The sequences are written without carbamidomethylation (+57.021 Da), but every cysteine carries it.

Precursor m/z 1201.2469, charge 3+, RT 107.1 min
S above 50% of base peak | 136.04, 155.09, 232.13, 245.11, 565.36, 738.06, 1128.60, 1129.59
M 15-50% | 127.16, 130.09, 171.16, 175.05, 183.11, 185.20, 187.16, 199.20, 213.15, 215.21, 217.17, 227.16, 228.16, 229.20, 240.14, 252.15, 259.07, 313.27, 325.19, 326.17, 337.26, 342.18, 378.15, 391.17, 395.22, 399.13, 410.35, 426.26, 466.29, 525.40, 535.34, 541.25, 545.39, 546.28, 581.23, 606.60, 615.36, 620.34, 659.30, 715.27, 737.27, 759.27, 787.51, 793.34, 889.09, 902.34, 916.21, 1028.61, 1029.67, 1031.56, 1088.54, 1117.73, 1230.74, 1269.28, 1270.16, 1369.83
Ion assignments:
ion	m/z
y(4)	545.39
y(6) +LE	787.51
y(7) +D	902.34
y(8) +E	1031.56
y(9) +P	1128.60
y(10)(2+) +T	615.36
y(15)(2+)	916.21
y(22)(2+)	1369.83
b(2) +LG	171.16
b(6)	535.34
a(7)	620.34
imm. Y	136.04
Best candidate: LGIGPPITDGFYYDFDVEEPFTPEDLERLEK (90%)
Mass error: +0.0 ppm | Explained intensity: 19% | Cleavages seen: 10 of 30 | From protein: Threonine--tRNA ligase (thrS, A0QWG2) | Location: 97-127 | Species: Mycolicibacterium smegmatis | Precursor neutral mass: 3600.719 Da | Residues the ladder does not order: L1-G2, I3-P6, I7-D9, G10-D16, V17-F21, L26-E27, R28-K31

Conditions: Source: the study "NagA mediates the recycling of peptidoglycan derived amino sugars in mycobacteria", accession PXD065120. The sample is from Mycolicibacterium smegmatis. The digesting enzyme was trypsin. The peptides were measured on Orbitrap Fusion. Expect fragment mass errors of up to 0.5 m/z.